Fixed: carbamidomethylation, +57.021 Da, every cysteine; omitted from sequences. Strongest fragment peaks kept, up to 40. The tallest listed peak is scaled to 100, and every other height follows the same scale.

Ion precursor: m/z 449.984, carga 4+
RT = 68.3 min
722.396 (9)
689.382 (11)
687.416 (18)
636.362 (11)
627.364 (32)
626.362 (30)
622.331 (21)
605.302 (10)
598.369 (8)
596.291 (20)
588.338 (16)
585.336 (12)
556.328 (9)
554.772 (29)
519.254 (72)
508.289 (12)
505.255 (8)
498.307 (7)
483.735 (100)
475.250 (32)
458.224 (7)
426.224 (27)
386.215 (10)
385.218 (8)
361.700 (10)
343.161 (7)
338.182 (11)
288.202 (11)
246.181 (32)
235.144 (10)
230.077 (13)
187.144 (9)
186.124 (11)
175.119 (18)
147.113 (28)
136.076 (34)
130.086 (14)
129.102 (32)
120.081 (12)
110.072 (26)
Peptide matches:
1. RDLLSHEDAATLNDVK	very high
Modifications: none | Elemental formula: C75H125N23O28 | Calculated monoisotopic mass: 1795.9064 Da | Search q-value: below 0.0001 | From protein: Calcium uniporter protein, mitochondrial (Mcu, Q3UMR5) | Protein positions: 164-179 | Protein's organism: Mus musculus
Peaks accounted for:
722.396 (9) <b6>
689.382 (11) <y6>
687.416 (18) <unassigned>
636.362 (11) <unassigned>
627.364 (32) <unassigned>
626.362 (30) <unassigned>
622.331 (21) <unassigned>
605.302 (10) <b11^2+>
598.369 (8) <unassigned>
596.291 (20) <b11-H2O^2+>
588.338 (16) <y5>
585.336 (12) <b5>
556.328 (9) <unassigned>
554.772 (29) <b10^2+>
519.254 (72) <b9^2+>
508.289 (12) <unassigned>
505.255 (8) <unassigned>
498.307 (7) <b4>
483.735 (100) <b8^2+>
475.250 (32) <y4>
458.224 (7) <y4-NH3>
426.224 (27) <b7^2+>
386.215 (10) <unassigned>
385.218 (8) <b3>
361.700 (10) <b6^2+>
343.161 (7) <internal LND>
338.182 (11) <internal LSH>
288.202 (11) <unassigned>
246.181 (32) <y2>
235.144 (10) <unassigned>
230.077 (13) <internal ND>
187.144 (9) <unassigned>
186.124 (11) <unassigned>
175.119 (18) <unassigned>
147.113 (28) <y1>
136.076 (34) <unassigned>
130.086 (14) <y1-NH3>
129.102 (32) <y1-H2O>
120.081 (12) <unassigned>
110.072 (26) <H immonium>

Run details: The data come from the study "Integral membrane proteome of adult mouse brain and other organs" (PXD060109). Species of origin: Mus musculus. The sample: genotype: wild type; material: bladder; extract: integral membrane fraction (carbonate-extracted); time: adult. Digestion was done with trypsin.